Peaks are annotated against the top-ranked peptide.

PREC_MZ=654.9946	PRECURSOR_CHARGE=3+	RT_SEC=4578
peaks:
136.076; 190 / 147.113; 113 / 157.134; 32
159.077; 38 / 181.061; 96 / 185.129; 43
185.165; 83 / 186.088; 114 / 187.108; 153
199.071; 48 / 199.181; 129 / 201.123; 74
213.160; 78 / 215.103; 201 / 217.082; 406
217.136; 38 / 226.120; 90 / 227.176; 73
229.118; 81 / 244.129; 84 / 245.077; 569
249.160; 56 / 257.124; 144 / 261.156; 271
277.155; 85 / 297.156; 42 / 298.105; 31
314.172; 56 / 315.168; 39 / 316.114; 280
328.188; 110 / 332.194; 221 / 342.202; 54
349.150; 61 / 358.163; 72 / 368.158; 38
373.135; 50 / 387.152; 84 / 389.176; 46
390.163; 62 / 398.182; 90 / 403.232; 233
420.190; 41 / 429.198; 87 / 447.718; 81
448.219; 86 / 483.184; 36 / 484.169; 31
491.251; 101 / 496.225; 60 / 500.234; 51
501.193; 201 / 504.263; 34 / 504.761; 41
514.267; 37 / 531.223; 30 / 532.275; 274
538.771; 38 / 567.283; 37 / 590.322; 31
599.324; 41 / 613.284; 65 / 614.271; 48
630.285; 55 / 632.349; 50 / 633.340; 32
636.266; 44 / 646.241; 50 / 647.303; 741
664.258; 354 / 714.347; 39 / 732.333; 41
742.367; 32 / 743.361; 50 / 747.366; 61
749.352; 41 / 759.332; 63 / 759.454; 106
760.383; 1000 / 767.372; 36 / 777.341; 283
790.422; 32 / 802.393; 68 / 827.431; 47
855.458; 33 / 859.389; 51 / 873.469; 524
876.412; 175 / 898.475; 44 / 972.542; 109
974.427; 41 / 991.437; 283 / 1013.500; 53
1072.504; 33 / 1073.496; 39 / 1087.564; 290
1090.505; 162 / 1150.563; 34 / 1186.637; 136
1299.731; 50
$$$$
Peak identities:
147.113	y1+ +K
261.156	y2+ +N
332.194	y3+ +A
403.232	y4+ +A
532.275	y5+ +E
647.303	y6+ +D
760.383	y7+ +L
873.469	y8+ +I
972.542	y9+ +V
1087.564	y10+ +D
1186.637	y11+ +V
1299.731	y12+ +L
245.077	b2+ +DE
316.114	b3+ +A
373.135	b4+ +G
501.193	b5+ +Q
664.258	b6+ +Y
777.341	b7+ +L
876.412	b8+ +V
991.437	b9+ +D
1090.505	b10+ +V
244.129	y2-NH3+
315.168	y3-NH3+
514.267	y5-H2O+
742.367	y7-H2O+
743.361	y7-NH3+
855.458	y8-H2O+
298.105	b3-H2O+
483.184	b5-H2O+
484.169	b5-NH3+
646.241	b6-H2O+
759.332	b7-H2O+
859.389	b8-NH3+
1072.504	b10-H2O+
217.082	a2+
636.266	a6+
749.352	a7+
185.165	int LV-CO
186.088	int GQ
187.108	int VD-CO
199.181	int IL-CO
201.123	int LD-CO
213.160	int LV
215.103	int VD
227.176	int IL
229.118	int LD
249.160	int YL-CO
257.124	int AGQ
277.155	int YL
314.172	int VDV
328.188	int LVD
342.202	int ILD
349.150	int GQY
358.163	int LDE
387.152	int DEAA
420.190	int AGQY
429.198	int LDEA
491.251	int YLVD
136.076	imm(Y)
1073.496	b10-H2O+ isotope
Possible sequences:
1. DEAGQYLVDVILDEAANK (99%)
Calculated mass: 1961.9582 Da
Intensity explained: 82%
Bonds covered: 16 of 17
Protein match: 6-phosphogluconate dehydrogenase, decarboxylating (gndA, A0A6L9JIG6)
Residues: 242-259
Protein's organism: Photorhabdus laumondii
Measured neutral mass: 1961.962 Da
Stretches of unproven order: D1-E2

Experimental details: Organism: Photorhabdus laumondii. Digestion was done with trypsin. Instrument | Q Exactive.